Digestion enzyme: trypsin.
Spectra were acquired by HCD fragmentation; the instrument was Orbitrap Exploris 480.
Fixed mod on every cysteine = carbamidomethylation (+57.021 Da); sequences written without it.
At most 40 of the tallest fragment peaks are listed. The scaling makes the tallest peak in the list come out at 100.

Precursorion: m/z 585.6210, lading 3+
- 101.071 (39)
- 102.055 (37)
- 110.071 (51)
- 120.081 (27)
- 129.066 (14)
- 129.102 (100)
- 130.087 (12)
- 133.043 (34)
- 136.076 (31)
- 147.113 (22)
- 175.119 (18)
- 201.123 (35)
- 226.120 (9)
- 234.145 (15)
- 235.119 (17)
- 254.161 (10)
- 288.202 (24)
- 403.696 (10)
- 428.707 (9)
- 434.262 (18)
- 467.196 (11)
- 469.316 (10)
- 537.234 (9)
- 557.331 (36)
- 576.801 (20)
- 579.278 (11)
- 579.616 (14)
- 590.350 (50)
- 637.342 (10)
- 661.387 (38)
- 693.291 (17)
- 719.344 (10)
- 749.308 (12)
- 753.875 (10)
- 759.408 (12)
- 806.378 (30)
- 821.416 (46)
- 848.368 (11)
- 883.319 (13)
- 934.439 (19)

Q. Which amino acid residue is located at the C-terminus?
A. Lysine, symbol K.

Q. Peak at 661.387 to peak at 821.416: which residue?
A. The residue matching the gap of 160.029 is cysteine (C) with carbamidomethylation, residue mass 160.031.

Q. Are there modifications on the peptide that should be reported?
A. No, nothing to report.

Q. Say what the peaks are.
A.
147.113	y1
234.145	y2
434.262	y4
590.350	y6
661.387	y7
821.416	y8
467.196	b4
693.291	b6
806.378	b7
403.696	b7^2
934.439	b8
129.102	y1-H2O
130.087	y1-NH3
579.616	prec-H2O^3
101.071	imm(Q)
102.055	imm(E)
110.071	imm(H)
133.043	imm(C(cam))

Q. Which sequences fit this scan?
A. NSQHPELQCAGVTVSK - 99%

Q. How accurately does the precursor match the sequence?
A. The m/z calculates to 585.6212, so the error is -0.3 ppm.

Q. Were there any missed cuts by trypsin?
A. No missed cleavages.